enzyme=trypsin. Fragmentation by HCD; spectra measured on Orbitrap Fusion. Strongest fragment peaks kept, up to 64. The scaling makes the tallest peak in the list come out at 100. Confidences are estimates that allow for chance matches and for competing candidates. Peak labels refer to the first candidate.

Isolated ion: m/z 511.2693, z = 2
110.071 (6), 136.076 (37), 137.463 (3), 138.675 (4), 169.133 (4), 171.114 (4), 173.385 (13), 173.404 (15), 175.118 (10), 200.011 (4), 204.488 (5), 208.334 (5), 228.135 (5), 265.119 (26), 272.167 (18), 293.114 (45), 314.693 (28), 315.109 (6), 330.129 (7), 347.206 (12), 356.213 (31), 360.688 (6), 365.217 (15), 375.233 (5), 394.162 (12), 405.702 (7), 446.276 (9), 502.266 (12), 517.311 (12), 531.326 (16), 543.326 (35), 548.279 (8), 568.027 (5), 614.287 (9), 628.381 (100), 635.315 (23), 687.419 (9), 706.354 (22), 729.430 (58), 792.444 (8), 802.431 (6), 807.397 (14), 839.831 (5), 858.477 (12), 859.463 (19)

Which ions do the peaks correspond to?
628.381 = y6; 729.430 = y7; 293.114 = b2; 136.076 = Imm-Y; 356.213 = y7-H2O^2; 314.693 = y6^2; 265.119 = a2; 531.326 = y5; 365.217 = y7^2; 394.162 = b3; 502.266 = precursor-H2O^2; 858.477 = y8; 175.118 = y1; 375.233 = y3

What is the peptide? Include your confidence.
YETPGVLSR (firm, 99%)

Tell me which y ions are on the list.
y1, y3, y5, y6, y7 and y8.

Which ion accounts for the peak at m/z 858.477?
Ion: y8. m/z: 858.477. Corresponds to the last 8 residues (ETPGVLSR), charge 1+.